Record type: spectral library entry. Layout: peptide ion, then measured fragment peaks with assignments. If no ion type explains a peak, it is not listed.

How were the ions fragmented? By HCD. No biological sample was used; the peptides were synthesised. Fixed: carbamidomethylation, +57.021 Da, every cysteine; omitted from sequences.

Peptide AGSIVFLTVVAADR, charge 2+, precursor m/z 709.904
120.080 (I=0.39) <Imm-F>
175.119 (I=0.64) <y1>
216.096 (I=0.17) <b3>
311.169 (I=0.15) <b4-H2O>
329.182 (I=0.15) <b4>
415.192 (I=0.14) <y4-NH3>
630.358 (I=0.27) <y6>
731.405 (I=1.00) <y7>
844.493 (I=0.38) <y8>
991.556 (I=0.61) <y9>
1090.617 (I=0.21) <y10>
1091.620 (I=0.22) <y10 M+1>
P(correct): 0.99

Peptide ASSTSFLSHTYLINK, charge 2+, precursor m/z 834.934
129.102 (I=0.36) <y1-H2O>
130.087 (I=0.11) <y1-NH3>
131.082 (I=0.08) <a2>
147.113 (I=0.22) <y1>
159.076 (I=0.15) <b2>
228.098 (I=0.19) <b3-H2O>
228.134 (I=0.07) <IN internal>
243.145 (I=0.10) <y2-H2O>
244.129 (I=0.23) <y2-NH3>
261.156 (I=1.00) <y2>
329.145 (I=0.17) <b4-H2O>
374.240 (I=0.27) <y3>
416.178 (I=0.11) <b5-H2O>
487.326 (I=0.17) <y4>
489.208 (I=0.07) <SHTY internal>
563.247 (I=0.06) <b6-H2O>
650.387 (I=0.19) <y5>
653.342 (I=0.08) <y11-NH3++>
661.864 (I=0.07) <y11++>
751.428 (I=0.22) <y6>
755.900 (I=0.10) <y13++>
799.425 (I=0.08) <y14++>
825.921 (I=0.07) <parent-H2O++>
888.496 (I=0.19) <y7>
958.504 (I=0.07) <y8-NH3>
975.517 (I=0.85) <y8>
1019.474 (I=0.14) <b10>
1088.604 (I=0.25) <y9>
1164.525 (I=0.12) <b11-H2O>
1182.541 (I=0.15) <b11>
1235.681 (I=0.18) <y10>
1295.628 (I=0.36) <b12>
1322.696 (I=0.19) <y11>
1408.725 (I=0.18) <b13>
P(correct): 0.99